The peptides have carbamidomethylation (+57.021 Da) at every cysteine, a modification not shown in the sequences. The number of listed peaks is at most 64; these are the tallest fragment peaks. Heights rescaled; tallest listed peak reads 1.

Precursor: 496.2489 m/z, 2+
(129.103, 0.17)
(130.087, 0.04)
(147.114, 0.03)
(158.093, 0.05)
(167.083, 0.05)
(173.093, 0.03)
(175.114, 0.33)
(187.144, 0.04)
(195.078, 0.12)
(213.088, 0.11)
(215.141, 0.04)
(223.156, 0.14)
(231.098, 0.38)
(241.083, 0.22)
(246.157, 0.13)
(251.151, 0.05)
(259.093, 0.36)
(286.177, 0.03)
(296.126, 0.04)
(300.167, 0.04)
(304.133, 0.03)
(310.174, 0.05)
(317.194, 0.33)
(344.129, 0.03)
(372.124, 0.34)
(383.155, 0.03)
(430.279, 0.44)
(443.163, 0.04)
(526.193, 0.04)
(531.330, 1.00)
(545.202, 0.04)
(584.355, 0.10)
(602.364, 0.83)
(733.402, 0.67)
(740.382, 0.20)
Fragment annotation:
y2	246.157
y3	317.194
y4	430.279
y5	531.330
y6	602.364
y7	733.402
b2	259.093
y1-NH3	158.093
y3-NH3	300.167
y6-H2O	584.355
b2-H2O	241.083
b3-H2O	372.124
b4-H2O	443.163
a2	231.098
AT internal	173.093
TL-CO internal	187.144
TL internal	215.141
ATL internal	286.177
MAT internal	304.133
Proposed sequence: EEMATLAAR - 0.99
Calculated mass: 990.4804 Da | Precursor mass error: +2.8 ppm | Bonds covered: 6 of 8 | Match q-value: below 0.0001 | Source protein: Myosin-14 (BruAb1_1582, Q57BS7) | Protein positions: 256-264 | Species: Brucella abortus | Observed mass: 990.483 Da

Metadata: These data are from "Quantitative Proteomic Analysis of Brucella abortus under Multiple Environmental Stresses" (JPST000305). Sample organism: Brucella abortus. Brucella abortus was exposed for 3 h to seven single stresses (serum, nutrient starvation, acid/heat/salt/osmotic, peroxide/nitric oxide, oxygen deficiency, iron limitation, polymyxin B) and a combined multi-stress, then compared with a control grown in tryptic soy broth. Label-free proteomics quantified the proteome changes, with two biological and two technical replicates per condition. Experimental condition: strain: 104-M; material: cells. Digestion of the proteins employed trypsin. Which instrument? Q Exactive.